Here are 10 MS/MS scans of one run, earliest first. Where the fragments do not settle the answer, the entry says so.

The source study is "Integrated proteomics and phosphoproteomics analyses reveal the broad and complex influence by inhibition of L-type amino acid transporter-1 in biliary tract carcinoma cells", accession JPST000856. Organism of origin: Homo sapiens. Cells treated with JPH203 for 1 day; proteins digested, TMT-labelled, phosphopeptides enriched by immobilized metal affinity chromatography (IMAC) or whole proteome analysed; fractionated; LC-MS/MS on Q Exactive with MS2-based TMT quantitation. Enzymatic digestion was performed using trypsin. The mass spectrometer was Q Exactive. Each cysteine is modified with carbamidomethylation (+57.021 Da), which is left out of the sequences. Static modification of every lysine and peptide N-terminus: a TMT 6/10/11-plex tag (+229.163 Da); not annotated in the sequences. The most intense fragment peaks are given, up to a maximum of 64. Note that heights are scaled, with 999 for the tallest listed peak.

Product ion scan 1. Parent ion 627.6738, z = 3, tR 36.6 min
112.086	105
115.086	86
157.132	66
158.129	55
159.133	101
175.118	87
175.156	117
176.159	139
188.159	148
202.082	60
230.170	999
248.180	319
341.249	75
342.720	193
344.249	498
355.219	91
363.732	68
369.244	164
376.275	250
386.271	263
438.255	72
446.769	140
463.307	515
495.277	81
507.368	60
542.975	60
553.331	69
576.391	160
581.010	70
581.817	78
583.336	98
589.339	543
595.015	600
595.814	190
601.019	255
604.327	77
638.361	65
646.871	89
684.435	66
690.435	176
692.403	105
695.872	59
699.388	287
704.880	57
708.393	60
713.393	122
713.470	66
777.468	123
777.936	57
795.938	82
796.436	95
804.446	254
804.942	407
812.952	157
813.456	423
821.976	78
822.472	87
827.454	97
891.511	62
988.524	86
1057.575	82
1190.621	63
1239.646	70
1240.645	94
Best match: RPSRPS(ph)NSNISK
Probability correct: 0.95
Chemical formula: C70[13C]8H136N23[15N]2O26P | Theoretical neutral mass: 1880.0035 Da | Precursor error: -2.1 ppm
Marked peaks:
  376.275 y1
  463.307 y2
  576.391 y3
  690.435 y4
  777.468 y5
  891.511 y6
  386.271 b1
  363.732 b4++
  1057.575 y8-H3PO4
  699.388 y11-H3PO4++
  553.331 b3-NH3
  355.219 b4-NH3++
  446.769 b6-H3PO4++
  604.327 b9-H3PO4++
  595.015 p-H3PO4+++
  112.086 imm. R-NH3
  230.170 intact tag

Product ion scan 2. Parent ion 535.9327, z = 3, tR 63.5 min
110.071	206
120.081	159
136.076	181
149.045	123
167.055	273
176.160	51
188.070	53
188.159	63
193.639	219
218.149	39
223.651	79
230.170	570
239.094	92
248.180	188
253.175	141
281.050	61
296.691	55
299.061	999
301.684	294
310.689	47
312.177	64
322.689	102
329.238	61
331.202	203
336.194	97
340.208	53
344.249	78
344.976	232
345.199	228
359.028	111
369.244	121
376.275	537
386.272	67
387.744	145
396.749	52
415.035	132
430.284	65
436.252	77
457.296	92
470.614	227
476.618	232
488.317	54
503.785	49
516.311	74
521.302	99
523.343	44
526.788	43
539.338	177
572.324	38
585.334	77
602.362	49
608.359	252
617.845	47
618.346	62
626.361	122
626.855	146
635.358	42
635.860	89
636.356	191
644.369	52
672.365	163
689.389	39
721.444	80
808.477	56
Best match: RFS(ph)SLS(ph)YK
Probability correct: 0.90
Chemical formula: C61[13C]8H112N14[15N]2O23P2 | Theoretical neutral mass: 1604.7771 Da | Precursor error: -0.5 ppm
Marked peaks:
  376.275 y1
  539.338 y2
  386.272 b1
  193.639 b1++
  608.359 y3-H3PO4
  721.444 y4-H3PO4
  808.477 y5-H3PO4
  516.311 b2-NH3
  602.362 b3-H3PO4
  301.684 b3-H3PO4++
  689.389 b4-H3PO4
  345.199 b4-H3PO4++
  120.081 imm. F
  136.076 imm. Y
  230.170 intact tag

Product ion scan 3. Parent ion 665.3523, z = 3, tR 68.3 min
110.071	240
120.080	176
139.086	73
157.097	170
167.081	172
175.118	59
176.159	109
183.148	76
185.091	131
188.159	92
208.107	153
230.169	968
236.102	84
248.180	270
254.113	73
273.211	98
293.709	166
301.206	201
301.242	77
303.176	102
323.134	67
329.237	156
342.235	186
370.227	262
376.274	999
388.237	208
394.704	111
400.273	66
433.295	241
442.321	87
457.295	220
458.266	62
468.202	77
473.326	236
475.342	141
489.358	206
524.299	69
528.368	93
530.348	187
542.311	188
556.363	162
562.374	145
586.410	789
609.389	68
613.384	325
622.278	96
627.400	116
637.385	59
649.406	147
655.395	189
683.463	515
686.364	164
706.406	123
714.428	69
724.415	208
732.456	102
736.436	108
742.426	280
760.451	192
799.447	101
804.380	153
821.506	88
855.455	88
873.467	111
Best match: ASPGLSMPSSS(ph)PPIK
Probability correct: 0.55
Alternative assignments: ASPGLSMPS(ph)SSPPIK [0.25]; ASPGLSMPSS(ph)SPPIK [0.15]
Marked peaks, assuming the first:
  376.274 y1
  489.358 y2
  586.410 y3
  293.709 y3++
  683.463 y4
  342.235 y4++
  301.206 b1
  388.237 b2
  542.311 b4
  655.395 b5
  742.426 b6
  873.467 b7
  370.227 b2-H2O
  524.299 b4-H2O
  637.385 b5-H2O
  724.415 b6-H2O
  855.455 b7-H2O
  273.211 a1
  457.295 a3
  627.400 a5
  714.428 a6
  157.097 int(SP-CO)
  167.081 int(SP-H2O)
  185.091 int(SP)
  230.169 intact tag

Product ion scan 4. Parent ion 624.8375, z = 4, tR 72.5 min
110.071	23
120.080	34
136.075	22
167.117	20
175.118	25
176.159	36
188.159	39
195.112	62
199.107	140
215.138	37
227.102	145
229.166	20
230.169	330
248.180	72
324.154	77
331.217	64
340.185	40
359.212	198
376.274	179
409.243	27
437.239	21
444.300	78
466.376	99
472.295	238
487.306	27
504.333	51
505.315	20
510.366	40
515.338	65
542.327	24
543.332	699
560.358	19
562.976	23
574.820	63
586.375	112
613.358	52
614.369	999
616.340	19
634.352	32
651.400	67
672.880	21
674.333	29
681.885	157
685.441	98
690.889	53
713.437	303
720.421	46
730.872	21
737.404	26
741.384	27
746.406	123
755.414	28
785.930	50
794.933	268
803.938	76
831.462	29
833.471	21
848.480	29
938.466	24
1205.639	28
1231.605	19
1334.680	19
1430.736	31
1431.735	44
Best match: ELAAVPPELTGSRQS(ph)FQK
Probability correct: 0.80
Alternative assignments: ELAAVPPELTGS(ph)RQSFQK [0.15]
Marked peaks, assuming the first:
  376.274 y1
  504.333 y2
  651.400 y3
  674.333 y9++
  730.872 y10++
  359.212 b1
  472.295 b2
  543.332 b3
  614.369 b4
  713.437 b5
  487.306 y2-NH3
  720.421 y4-H3PO4
  848.480 y5-H3PO4
  574.820 y8-H3PO4++
  681.885 y10-H3PO4++
  746.406 y11-H3PO4++
  794.933 y12-H3PO4++
  331.217 a1
  444.300 a2
  515.338 a3
  586.375 a4
  685.441 a5
  167.117 int(PP-CO)
  195.112 int(PP)
  199.107 int(PE-CO)
  215.138 int(LT)
  227.102 int(PE)
  324.154 int(PPE)
  340.185 int(PEL)
  437.239 int(PPEL)
  120.080 imm. F
  230.169 intact tag

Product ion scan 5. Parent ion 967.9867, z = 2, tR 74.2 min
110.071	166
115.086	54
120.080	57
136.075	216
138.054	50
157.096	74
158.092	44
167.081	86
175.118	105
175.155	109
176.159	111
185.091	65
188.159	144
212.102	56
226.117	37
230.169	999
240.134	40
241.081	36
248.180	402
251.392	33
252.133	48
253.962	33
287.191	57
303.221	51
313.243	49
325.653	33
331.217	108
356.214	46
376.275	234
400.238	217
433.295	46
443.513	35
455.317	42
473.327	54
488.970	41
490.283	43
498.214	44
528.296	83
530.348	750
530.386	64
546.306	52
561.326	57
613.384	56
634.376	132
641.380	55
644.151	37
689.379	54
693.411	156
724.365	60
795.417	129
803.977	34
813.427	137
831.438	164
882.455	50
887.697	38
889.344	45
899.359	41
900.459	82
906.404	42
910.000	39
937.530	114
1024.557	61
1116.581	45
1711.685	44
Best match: TS(ph)QLGDSPFYPGK
Probability correct: 0.85
Alternative assignments: TSQLGDS(ph)PFYPGK [0.10]
Chemical formula: C79[13C]8H134N17[15N]2O28P | Theoretical neutral mass: 1933.9592 Da | Precursor error: -0.2 ppm
Marked peaks, assuming the first:
  376.275 y1
  433.295 y2
  530.348 y3
  693.411 y4
  937.530 y6
  1024.557 y7
  331.217 b1
  498.214 b2
  400.238 b2-H3PO4
  528.296 b3-H3PO4
  641.380 b4-H3PO4
  813.427 b6-H3PO4
  900.459 b7-H3PO4
  303.221 a1
  120.080 imm. F
  136.075 imm. Y
  230.169 intact tag

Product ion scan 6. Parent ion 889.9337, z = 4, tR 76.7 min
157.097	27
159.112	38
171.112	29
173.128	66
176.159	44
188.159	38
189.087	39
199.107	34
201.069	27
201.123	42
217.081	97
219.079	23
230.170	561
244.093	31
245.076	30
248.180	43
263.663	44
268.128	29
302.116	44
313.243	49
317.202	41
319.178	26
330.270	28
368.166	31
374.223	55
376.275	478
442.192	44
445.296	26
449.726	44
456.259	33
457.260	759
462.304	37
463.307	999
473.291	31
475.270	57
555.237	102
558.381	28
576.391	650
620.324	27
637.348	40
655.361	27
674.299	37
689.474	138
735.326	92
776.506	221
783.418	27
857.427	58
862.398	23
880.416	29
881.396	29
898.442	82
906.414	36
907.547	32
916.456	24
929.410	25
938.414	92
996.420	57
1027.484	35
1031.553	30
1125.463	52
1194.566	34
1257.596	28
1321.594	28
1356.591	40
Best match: SGT(ph)PTQDEMM(ox)DKPTSSSVDTMSLLSK
Probability correct: 0.55
Alternative assignments: SGT(ph)PTQDEM(ox)MDKPTSSSVDTMSLLSK [0.40]
Marked peaks, assuming the first:
  376.275 y1
  463.307 y2
  576.391 y3
  689.474 y4
  776.506 y5
  907.547 y6
  655.361 y10++
  317.202 b1
  374.223 b2
  555.237 b3
  881.396 b6
  996.420 b7
  1125.463 b8
  938.414 b12++
  445.296 y2-H2O
  558.381 y3-H2O
  457.260 b3-H3PO4
  735.326 b5-H2O
  783.418 b6-H3PO4
  898.442 b7-H3PO4
  1027.484 b8-H3PO4
  929.410 b12-H2O++
  171.112 int(PT-CO)
  173.128 int(SL-CO)
  189.087 int(TS)
  199.107 int(PT)
  201.069 int(MS-H2O)
  201.123 int(SL)
  217.081 int(DT)
  219.079 int(MS)
  244.093 int(QD)
  245.076 int(DE)
  442.192 int(PTQD)
  473.291 int(DK)
  620.324 int(M(ox)DK)
  230.170 intact tag

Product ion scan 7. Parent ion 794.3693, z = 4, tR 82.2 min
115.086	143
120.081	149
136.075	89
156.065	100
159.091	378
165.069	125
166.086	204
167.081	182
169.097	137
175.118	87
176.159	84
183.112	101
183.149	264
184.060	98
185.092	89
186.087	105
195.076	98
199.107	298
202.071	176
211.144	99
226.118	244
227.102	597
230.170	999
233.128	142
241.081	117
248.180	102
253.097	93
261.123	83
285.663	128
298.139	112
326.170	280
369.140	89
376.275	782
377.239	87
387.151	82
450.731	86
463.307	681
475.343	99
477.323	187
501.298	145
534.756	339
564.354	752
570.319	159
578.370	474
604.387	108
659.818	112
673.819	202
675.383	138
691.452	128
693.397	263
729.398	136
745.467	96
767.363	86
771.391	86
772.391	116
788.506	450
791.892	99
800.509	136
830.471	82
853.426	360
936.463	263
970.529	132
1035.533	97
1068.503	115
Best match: RDS(ph)FIGTPYWM(ox)APEVVM(ox)CETSK
Probability correct: 0.70
Alternative assignments: RDSFIGT(ph)PYWM(ox)APEVVM(ox)CETSK [0.20]
Marked peaks, assuming the first:
  376.275 y1
  463.307 y2
  564.354 y3
  693.397 y4
  853.426 y5
  501.298 b2
  673.819 b9++
  675.383 y4-H2O
  936.463 y6-CH4SO
  1035.533 y7-CH4SO
  570.319 b3-H3PO4
  285.663 b3-H3PO4++
  830.471 b5-H3PO4
  1068.503 b7-H2O
  534.756 b7-H2O++
  298.139 int(APE)
  326.170 int(PEV)
  120.081 imm. F
  136.075 imm. Y
  159.091 imm. W
  230.170 intact tag

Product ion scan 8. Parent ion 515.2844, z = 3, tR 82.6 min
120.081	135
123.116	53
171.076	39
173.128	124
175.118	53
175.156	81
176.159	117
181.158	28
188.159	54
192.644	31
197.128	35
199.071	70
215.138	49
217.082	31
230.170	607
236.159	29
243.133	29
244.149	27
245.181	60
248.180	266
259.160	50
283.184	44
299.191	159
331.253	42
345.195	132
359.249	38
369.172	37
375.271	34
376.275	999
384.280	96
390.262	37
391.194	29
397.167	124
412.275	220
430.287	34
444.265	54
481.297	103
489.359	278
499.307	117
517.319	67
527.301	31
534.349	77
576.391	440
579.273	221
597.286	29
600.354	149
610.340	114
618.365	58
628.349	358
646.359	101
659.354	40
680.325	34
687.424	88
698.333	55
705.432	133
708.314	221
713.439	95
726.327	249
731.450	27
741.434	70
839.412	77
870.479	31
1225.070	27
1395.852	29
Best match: S(ph)LSELESLK
Probability correct: 0.99
Chemical formula: C59[13C]8H117N12[15N]2O24P | Theoretical neutral mass: 1542.8312 Da | Precursor error: +0.1 ppm
Marked peaks:
  376.275 y1
  489.359 y2
  245.181 y2++
  576.391 y3
  705.432 y4
  397.167 b1
  597.286 b3
  726.327 b4
  839.412 b5
  359.249 y1-NH3
  687.424 y4-H2O
  412.275 b2-H3PO4
  499.307 b3-H3PO4
  579.273 b3-H2O
  628.349 b4-H3PO4
  708.314 b4-H2O
  741.434 b5-H3PO4
  870.479 b6-H3PO4
  369.172 a1
  698.333 a4
  199.071 int(SE-H2O)
  215.138 int(EL-CO)
  217.082 int(SE)
  243.133 int(EL)
  230.170 intact tag

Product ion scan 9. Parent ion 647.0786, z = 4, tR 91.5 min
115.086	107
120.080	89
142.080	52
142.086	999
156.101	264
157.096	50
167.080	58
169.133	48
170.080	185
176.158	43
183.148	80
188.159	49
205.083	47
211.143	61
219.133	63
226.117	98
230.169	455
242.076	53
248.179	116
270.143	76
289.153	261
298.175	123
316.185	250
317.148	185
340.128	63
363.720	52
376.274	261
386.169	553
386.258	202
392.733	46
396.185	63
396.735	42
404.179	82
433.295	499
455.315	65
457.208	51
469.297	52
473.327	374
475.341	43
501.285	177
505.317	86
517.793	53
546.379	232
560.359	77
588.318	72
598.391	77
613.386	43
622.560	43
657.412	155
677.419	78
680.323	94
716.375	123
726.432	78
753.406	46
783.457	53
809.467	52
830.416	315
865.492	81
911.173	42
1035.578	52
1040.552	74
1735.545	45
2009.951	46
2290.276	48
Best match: VGDSQNPLLS(ph)DGDLSTMIGK
Probability correct: 0.85
Alternative assignments: VGDSQNPLLSDGDLS(ph)TMIGK [0.10]; VGDSQNPLLSDGDLST(ph)MIGK [0.05]
Chemical formula: C101[13C]8H184N25[15N]2O40PS | Theoretical neutral mass: 2584.2861 Da | Precursor error: -0.3 ppm
Marked peaks, assuming the first:
  376.274 y1
  433.295 y2
  546.379 y3
  677.419 y4
  865.492 y6
  386.258 b2
  501.285 b3
  588.318 b4
  716.375 b5
  830.416 b6
  1040.552 b8
  230.169 intact tag

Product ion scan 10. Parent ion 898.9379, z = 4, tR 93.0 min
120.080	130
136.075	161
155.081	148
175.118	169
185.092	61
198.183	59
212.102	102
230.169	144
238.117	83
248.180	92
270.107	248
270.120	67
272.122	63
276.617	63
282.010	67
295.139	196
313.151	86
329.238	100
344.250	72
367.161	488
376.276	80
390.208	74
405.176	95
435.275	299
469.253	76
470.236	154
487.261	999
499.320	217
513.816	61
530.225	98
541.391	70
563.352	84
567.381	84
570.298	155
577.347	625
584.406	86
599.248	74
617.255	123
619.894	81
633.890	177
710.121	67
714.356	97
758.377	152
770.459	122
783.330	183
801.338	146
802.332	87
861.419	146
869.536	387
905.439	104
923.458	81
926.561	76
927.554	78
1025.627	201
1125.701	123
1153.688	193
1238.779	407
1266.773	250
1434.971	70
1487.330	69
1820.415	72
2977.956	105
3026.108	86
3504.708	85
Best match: RVVLGDGVQLPPGDYSTT(ph)PGGTLFSTT(ph)PGGTR
Probability correct: 0.30
Alternative assignments: RVVLGDGVQLPPGDY(ph)STTPGGTLFSTT(ph)PGGTR [0.15]; RVVLGDGVQLPPGDYS(ph)TTPGGTLFSTT(ph)PGGTR [0.15]; RVVLGDGVQLPPGDYSTTPGGT(ph)LFSTT(ph)PGGTR [0.10]
Marked peaks, assuming the first:
  175.118 y1
  390.208 y4
  487.261 y5
  584.406 b3
  869.536 b6
  435.275 b6++
  926.561 b7
  1025.627 b8
  1153.688 b9
  577.347 b9++
  1266.773 b10
  633.890 b10++
  469.253 y5-H2O
  470.236 y5-NH3
  570.298 y6-H3PO4
  758.377 y8-H3PO4
  905.439 y9-H3PO4
  567.381 b3-NH3
  1238.779 a10
  155.081 int(PG)
  212.102 int(PGG)
  270.107 int(PGD)
  272.122 int(DGV)
  313.151 int(PGGT)
  367.161 int(PPGD)
  530.225 int(PPGDY)
  617.255 int(PPGDYS)
  120.080 imm. F
  136.075 imm. Y
  230.169 intact tag